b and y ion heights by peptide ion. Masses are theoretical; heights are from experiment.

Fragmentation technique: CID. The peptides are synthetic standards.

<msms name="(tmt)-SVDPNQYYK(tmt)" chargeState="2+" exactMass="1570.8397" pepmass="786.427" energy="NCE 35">
<mz>317.202 376.276 416.271 531.298 539.339 702.402 742.393 830.461 870.452 944.504 1033.515 1041.557 1156.584 1196.578 1255.652</mz>
<RelativeIntensity>40 60 60 919 70 60 20 30 30 10 30 999 60 40 20</RelativeIntensity>
<label>"b1" "y1" "b2" "b3" "y2" "y3" "b5" "y4" "b6" "y5" "b7" "y6" "y7" "b8" "y8"</label>
</msms>

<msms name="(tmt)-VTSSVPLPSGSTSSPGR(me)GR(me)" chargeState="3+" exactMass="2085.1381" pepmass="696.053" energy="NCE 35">
<mz>246.156 285.677 329.239 372.709 423.233 430.286 466.749 473.294 495.260 517.318 570.347 587.302 604.350 643.844 657.379 703.419 741.905 744.411 785.421 800.472 828.937 845.459 879.461 913.556 921.002 932.491 949.513 989.512 1076.544 1097.640 1173.597 1383.734</mz>
<RelativeIntensity>20 40 200 20 20 70 30 20 30 70 100 539 400 20 90 539 100 50 150 70 140 20 999 639 50 20 110 20 10 20 70 10</RelativeIntensity>
<label>"y2" "y5^2" "b1" "y7^2" "y8^2" "b2" "y9^2" "y4" "y10^2" "b3" "y5" "y12^2" "b4" "y13^2" "y6" "b5" "y15^2" "y7" "y16^2" "b6" "y17^2" "y8" "y18^2" "b7" "b17^2" "y9" "b18^2" "y10" "y11" "b9" "y12" "y14"</label>
</msms>

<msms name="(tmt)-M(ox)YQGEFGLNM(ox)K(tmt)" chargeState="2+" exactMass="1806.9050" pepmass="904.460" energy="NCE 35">
<mz>376.276 377.206 477.768 523.311 540.269 637.354 668.328 716.361 725.349 750.438 807.460 854.392 954.528 1001.460 1058.481 1083.571 1140.592 1171.566 1268.651 1285.608 1431.714 1432.644</mz>
<RelativeIntensity>444 389 55 222 240 462 444 74 148 130 740 999 999 537 240 148 870 426 314 296 574 426</RelativeIntensity>
<label>"y1" "b1" "y6^2" "y2" "b2" "y3" "b3" "y10^2" "b4" "y4" "y5" "b5" "y6" "b6" "b7" "y7" "y8" "b8" "y9" "b9" "y10" "b10"</label>
</msms>

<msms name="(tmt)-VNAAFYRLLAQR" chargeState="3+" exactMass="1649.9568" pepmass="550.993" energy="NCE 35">
<mz>175.119 303.178 329.239 374.215 378.746 443.282 460.277 487.299 514.319 526.298 533.811 569.330 582.840 585.356 600.383 604.849 639.382 661.870 674.901 732.424 738.930 895.488 1051.589 1348.794</mz>
<RelativeIntensity>197 123 111 234 37 136 74 345 296 641 49 62 259 542 555 99 703 456 814 506 999 99 12 12</RelativeIntensity>
<label>"y1" "y2" "b1" "y3" "y6^2" "b2" "y7^2" "y4" "b3" "b7^2" "y8^2" "y9^2" "b8^2" "b4" "y5" "y10^2" "b9^2" "y11^2" "b10^2" "b5" "b11^2" "b6" "b7" "b10"</label>
</msms>

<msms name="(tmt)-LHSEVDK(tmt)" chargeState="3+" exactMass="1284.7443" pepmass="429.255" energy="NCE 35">
<mz>240.660 246.155 284.176 295.689 343.254 348.698 360.210 376.276 398.232 403.727 455.745 472.256 480.313 491.303 567.345 590.371 696.388 719.414 806.446</mz>
<RelativeIntensity>110 20 200 50 70 999 10 360 330 50 140 10 350 859 70 579 100 60 10</RelativeIntensity>
<label>"b2^2" "y2^2" "b3^2" "y3^2" "b1" "b4^2" "y4^2" "y1" "b5^2" "y5^2" "b6^2" "y6^2" "b2" "y2" "b3" "y3" "b4" "y4" "y5"</label>
</msms>